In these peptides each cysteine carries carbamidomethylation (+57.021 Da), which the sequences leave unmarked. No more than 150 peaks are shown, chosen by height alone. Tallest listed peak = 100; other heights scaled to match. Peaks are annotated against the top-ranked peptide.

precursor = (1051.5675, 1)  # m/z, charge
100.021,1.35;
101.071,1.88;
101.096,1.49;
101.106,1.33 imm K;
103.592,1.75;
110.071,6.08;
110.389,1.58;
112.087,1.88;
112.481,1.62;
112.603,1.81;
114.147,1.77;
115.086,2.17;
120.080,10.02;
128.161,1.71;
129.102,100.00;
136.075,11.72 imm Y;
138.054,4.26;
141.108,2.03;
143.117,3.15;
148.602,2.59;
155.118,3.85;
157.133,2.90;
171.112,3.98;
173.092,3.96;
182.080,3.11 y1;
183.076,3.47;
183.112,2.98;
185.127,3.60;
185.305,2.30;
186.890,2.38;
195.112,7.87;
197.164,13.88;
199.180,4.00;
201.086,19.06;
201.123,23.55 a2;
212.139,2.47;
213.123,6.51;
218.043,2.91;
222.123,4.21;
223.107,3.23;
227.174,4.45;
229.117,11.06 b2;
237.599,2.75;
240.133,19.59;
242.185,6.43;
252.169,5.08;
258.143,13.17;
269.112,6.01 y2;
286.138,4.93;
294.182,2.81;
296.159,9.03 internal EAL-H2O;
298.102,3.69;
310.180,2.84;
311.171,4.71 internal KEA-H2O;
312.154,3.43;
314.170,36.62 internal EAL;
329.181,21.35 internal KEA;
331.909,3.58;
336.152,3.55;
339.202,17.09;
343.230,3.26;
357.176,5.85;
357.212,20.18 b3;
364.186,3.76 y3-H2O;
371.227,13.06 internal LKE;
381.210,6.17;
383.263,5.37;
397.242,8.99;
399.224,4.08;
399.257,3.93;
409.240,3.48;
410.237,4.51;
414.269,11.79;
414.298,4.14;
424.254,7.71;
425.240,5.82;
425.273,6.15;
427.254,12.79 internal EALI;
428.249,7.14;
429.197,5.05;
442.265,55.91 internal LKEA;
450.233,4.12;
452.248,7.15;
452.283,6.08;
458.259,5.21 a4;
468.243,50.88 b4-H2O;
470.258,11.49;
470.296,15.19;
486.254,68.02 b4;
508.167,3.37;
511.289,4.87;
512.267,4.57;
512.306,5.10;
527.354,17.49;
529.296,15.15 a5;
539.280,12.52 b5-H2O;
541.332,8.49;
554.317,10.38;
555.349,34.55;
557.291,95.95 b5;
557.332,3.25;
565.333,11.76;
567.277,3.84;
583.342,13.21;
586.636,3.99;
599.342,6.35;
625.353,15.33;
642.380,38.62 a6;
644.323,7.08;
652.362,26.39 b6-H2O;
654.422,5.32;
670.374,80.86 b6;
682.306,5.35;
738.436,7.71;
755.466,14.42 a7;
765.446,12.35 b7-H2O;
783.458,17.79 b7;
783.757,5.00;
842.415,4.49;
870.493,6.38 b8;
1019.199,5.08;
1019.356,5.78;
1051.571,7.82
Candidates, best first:
#1 DLKEALISY | 99%
Calculated monoisotopic mass: 1050.5597 Da | Error: +0.5 ppm | Bonds covered: 7 of 8 | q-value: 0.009 | Order not fixed by the main ion series: D1-L2

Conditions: Prep note: protease digestion skipped. The instrument in this experiment was Orbitrap Fusion Lumos.